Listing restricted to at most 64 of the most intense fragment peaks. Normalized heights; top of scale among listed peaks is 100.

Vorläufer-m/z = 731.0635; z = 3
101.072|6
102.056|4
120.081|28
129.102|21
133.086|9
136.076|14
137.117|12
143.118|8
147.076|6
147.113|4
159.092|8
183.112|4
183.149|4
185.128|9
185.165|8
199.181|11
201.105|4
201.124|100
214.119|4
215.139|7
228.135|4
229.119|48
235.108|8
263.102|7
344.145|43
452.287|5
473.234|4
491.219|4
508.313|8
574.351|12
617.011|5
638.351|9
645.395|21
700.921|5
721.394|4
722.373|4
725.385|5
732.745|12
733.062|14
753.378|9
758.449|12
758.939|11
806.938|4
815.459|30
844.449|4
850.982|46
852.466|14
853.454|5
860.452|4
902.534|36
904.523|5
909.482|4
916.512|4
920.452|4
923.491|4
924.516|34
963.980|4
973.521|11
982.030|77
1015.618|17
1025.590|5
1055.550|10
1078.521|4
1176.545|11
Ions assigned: 147.113 = y(1) +K | 574.351 = y(5) | 645.395 = y(6) +A | 902.534 = y(9) +GSI | 1015.618 = y(10) +L | 508.313 = y(10)++ | 700.921 = y(14)++ | 758.449 = y(15)++ +D | 815.459 = y(16)++ +N | 850.982 = y(17)++ +A | 924.516 = y(18)++ +F | 982.030 = y(19)++ +D | 229.119 = b(2) +DL | 344.145 = b(3) +D | 491.219 = b(4) +F | 1176.545 = b(11) | 129.102 = y(1)-H2O | 973.521 = y(19)-NH3++ | 201.124 = a(2) | 725.385 = precursor-NH3+++ | 185.128 = int. IA | 235.108 = int. DF-CO | 263.102 = int. DF | 102.056 = immonium E | 120.081 = immonium F
Candidate peptides:
1. DLDFANDASKVLGSIAGKLEK	0.99
Chemical formula: C96H159N25O33
Precursor mass error: +7.0 ppm
Share of listed intensity explained: 70%
Protein match: Inositol 1,4,5-trisphosphate-gated calcium channel ITPR1 (ITPR1, Q14643)
Position in protein: 442-462
Species: Homo sapiens
Stretches of unproven order: D1-L2, A8-V11, G13-I15, G17-E20

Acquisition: Derived from Homo sapiens. Conditions of this sample: material: prostate tissue, FFPE radical prostatectomy; extract: whole cell protein extract, FASP digest; method: super-SILAC spike-in, SAX fractionation, Q Exactive. Digestion protease: trypsin. Fragmentation used: HCD.